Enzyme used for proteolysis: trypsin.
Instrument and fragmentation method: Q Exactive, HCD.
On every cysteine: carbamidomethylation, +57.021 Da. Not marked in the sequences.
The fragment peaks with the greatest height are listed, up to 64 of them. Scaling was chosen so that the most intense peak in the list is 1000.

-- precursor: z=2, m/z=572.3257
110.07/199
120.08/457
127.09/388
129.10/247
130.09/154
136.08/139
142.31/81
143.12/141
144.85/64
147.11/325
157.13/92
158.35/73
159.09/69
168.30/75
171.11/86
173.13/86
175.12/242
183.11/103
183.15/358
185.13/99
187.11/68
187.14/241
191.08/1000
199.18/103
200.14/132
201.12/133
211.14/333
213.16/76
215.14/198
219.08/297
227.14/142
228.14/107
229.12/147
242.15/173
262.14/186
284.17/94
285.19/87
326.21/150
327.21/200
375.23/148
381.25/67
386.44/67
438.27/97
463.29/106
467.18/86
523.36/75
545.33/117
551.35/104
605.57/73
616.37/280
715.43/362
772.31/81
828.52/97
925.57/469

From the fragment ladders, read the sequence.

The 2+ precursor at m/z 572.3257 corresponds to a neutral mass of 1142.637 Da.

y series from the C-terminal end, starting value H2O + H+ (19.018):
y1 147.11: +128.09 = K
y2 262.14: +115.03 = D
y3 375.23: +113.09 = L/I
y5 545.33: +170.10 = a mass that would fit A + V, or G + L/I
y6 616.37: +71.04 = A
y7 715.43: +99.06 = V
y8 828.52: +113.09 = L/I
y9 925.57: +97.05 = P
Taking the last y ion from MH+ leaves 218.07 = a mass that would fit A + M(+15.99), or M + S

Reading, N- to C-terminus: (218.07 Da)PLVA(170.10 Da)LDK (unresolved stretches are given as masses). Read L as L or I.

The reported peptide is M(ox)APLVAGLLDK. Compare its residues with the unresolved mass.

M(ox)A accounts for the 218.07 gap (calc. 218.073).
GL accounts for the 170.10 gap (calc. 170.106).
Its calculated mass is 1142.637 Da, and the precursor gives 1142.637.

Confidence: 99%
Assignments: y1-18 (129.10), y1-17 (130.09), y1 (147.11), a2 (191.08), b2 (219.08), internal AGL (242.15), y2 (262.14), y3 (375.23), internal APLV (381.25), internal PLVAG (438.27), y9^2 (463.29), y5 (545.33), internal PLVAGL (551.35), y6 (616.37), y7 (715.43), y8 (828.52), y9 (925.57)